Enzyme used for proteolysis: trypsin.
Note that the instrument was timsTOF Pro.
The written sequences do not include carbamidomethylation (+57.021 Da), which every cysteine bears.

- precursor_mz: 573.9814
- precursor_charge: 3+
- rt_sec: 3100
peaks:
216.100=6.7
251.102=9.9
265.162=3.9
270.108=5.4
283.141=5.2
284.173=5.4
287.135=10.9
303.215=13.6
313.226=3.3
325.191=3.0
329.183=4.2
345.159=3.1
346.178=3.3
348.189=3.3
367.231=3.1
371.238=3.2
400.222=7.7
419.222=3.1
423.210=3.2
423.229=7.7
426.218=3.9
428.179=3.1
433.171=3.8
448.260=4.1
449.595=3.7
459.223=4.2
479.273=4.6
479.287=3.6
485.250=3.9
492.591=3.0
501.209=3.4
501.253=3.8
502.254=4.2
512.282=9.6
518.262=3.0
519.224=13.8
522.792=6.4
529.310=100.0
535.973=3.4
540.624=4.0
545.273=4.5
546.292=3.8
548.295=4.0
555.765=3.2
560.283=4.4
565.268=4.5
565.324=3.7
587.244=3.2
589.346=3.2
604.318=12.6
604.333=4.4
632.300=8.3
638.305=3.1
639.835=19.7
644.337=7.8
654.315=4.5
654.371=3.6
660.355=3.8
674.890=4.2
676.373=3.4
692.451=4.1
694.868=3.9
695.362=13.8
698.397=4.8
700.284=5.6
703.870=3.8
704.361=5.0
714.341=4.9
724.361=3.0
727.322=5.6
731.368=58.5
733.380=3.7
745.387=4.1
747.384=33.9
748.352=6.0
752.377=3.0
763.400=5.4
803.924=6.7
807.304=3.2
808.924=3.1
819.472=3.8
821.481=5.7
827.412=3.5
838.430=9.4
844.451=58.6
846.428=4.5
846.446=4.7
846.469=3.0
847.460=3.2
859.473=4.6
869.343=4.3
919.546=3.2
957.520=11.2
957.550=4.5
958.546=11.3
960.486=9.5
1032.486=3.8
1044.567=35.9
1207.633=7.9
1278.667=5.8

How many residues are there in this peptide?
Residues: 15.

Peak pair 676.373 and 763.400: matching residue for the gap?
The spacing comes out at 87.027. That corresponds to serine (S), residue mass 87.032.

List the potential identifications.
LISQAYSILSDPEKR (99%)

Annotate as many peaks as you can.
303.215 y2, 529.310 y4, 265.162 y4^2, 644.337 y5, 731.368 y6, 844.451 y7, 957.550 y8, 479.273 y8^2, 1044.567 y9, 522.792 y9^2, 1207.633 y10, 604.318 y10^2, 1278.667 y11, 639.835 y11^2, 703.870 y12^2, 747.384 y13^2, 803.924 y14^2, 676.373 b6, 763.400 b7, 512.282 y4-NH3, 714.341 y6-NH3, 694.868 y12-H2O^2, 695.362 y12-NH3^2, 745.387 b7-H2O, 216.100 internal SQ, 251.102 internal YS, 287.135 internal SQA, 329.183 internal ISQ, 400.222 internal ISQA

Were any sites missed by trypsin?
Total missed: 1 (after K14).

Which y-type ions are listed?
y2, y4, y5, y6, y7, y8, y9, y10, y11, y12, y13 and y14.

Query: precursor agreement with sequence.
The calculated m/z is 573.9807, so the error is +1.2 ppm.

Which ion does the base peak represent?
Ion y4 is the peak at m/z 529.310: the last 4 residues (PEKR), charge 1+.